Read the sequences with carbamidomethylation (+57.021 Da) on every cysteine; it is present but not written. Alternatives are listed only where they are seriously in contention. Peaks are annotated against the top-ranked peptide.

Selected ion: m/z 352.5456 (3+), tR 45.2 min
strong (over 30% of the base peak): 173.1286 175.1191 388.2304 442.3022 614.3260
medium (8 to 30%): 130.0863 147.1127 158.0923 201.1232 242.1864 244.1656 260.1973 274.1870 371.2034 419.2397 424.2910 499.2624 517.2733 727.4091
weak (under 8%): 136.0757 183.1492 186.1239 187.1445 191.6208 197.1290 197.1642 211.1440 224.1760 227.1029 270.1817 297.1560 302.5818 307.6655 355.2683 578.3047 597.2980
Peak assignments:
175.1191  y1 +R
274.1870  y2 +V
388.2304  y3 +N
517.2733  y4 +E
614.3260  y5 +P
307.6655  y5²⁺
727.4091  y6 +L
201.1232  b2 +SL
442.3022  b4 +KL
270.1817  b5²⁺ +P
158.0923  y1-NH3
371.2034  y3-NH3
499.2624  y4-H2O
597.2980  y5-NH3
424.2910  b4-H2O
173.1286  a2
183.1492  int. LP-CO
211.1440  int. LP
227.1029  int. PE
242.1864  int. LK
355.2683  int. LKL
Peptide call: SLKLPENVR
Reliability: 99%
Modifications: none
Chemical formula: C46H82N14O14
Theoretical neutral mass: 1054.6135 Da
Precursor error: +1.4 ppm
Explained intensity: 80%
Bonds covered: 7 of 8
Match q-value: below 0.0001
Neutral mass: 1054.615 Da
Residues the ladder does not order: S1-L2

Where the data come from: This one is from Cajanus cajan. Conditions of this sample: material: leaf. Cleavage enzyme: trypsin. Mass spectrometer used: Q Exactive HF.